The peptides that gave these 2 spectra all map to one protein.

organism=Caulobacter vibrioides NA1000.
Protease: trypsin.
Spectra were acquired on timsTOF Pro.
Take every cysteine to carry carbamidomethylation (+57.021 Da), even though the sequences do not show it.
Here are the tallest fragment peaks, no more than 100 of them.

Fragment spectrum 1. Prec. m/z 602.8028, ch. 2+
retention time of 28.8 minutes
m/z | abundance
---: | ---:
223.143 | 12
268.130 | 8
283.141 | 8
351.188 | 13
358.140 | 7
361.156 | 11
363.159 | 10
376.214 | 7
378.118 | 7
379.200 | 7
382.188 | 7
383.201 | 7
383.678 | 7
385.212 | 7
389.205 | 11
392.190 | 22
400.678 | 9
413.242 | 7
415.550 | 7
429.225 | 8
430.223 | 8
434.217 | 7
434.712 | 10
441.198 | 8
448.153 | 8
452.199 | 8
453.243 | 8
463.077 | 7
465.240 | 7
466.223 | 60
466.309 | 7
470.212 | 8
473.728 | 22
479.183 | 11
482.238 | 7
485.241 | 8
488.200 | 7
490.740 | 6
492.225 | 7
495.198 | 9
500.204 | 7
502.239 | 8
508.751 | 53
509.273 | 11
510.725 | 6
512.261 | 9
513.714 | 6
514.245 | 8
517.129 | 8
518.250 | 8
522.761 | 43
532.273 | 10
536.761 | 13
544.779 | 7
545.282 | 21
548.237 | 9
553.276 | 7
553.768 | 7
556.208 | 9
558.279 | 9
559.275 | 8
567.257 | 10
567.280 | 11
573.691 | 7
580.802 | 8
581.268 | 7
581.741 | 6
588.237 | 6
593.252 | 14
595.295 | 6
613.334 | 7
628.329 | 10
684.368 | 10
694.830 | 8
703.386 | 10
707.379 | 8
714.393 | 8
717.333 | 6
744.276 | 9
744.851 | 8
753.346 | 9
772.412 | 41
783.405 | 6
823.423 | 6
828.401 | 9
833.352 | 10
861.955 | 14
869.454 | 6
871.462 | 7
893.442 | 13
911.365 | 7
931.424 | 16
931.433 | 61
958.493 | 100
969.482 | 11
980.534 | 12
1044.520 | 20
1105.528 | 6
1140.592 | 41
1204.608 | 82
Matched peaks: y(4) = 389.205 | y(9) = 958.493 | y(10) = 1105.528 | y(10)++ = 553.276 | b(3) = 361.156 | b(8) = 931.433 | b(8)++ = 466.223 | b(9) = 1044.520 | b(9)++ = 522.761 | b(10)++ = 558.279 | b(9)-NH3++ = 514.245 | precursor = 1204.608 | int(LDLA) = 413.242 | int(M[+15.9949]NAD) = 448.153
Rank 1: VM[+15.9949]NADRLDLAA
Confidence: 0.99
Other possibilities: none close

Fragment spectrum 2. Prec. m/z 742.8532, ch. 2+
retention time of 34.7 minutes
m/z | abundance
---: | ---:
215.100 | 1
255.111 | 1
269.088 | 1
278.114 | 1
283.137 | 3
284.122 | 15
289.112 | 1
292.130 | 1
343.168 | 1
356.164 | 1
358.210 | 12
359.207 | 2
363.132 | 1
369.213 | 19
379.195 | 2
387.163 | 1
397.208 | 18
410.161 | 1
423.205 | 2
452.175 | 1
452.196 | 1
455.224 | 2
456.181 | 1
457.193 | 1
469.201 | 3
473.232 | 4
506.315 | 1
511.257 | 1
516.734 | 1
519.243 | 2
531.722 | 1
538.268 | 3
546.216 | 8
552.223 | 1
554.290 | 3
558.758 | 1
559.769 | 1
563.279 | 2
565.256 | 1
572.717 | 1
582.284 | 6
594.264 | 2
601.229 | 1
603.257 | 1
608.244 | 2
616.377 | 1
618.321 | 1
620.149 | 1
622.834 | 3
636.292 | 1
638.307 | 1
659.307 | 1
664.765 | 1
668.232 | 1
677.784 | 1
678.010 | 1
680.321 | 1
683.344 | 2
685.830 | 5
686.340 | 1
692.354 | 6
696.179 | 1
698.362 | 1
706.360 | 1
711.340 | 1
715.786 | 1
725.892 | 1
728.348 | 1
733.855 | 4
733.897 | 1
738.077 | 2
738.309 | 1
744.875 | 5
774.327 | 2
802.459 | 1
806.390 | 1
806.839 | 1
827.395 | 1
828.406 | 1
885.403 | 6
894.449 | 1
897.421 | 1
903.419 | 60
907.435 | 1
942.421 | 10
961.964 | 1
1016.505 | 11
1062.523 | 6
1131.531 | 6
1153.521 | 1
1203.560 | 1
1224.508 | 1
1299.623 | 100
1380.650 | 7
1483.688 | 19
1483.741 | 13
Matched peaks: y(3) = 358.210 | y(4) = 473.232 | y(8) = 903.419 | y(9) = 1016.505 | y(10) = 1131.531 | y(12) = 1299.623 | y(13)++ = 685.830 | b(3) = 283.137 | b(5) = 469.201 | b(6) = 582.284 | y(4)-H2O = 455.224 | y(8)-H2O = 885.403 | b(5)-NH3 = 452.175 | b(6)-NH3 = 565.256 | a(6) = 554.290 | precursor-H2O++ = 733.855 | int(PAD) = 284.122 | int(PADI) = 397.208 | int(PDAFD) = 546.216
Rank 1: NAPADIPDAFDPNK
Confidence: 0.99
Other possibilities: none close

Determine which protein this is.
Catalase-peroxidase (katG, O31066).

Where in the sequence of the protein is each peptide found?
NAPADIPDAFDPNK (345-358), VMNADRLDLAA (717-727).

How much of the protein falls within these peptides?
The peptides cover 25 of the 727 residues, i.e. 3%.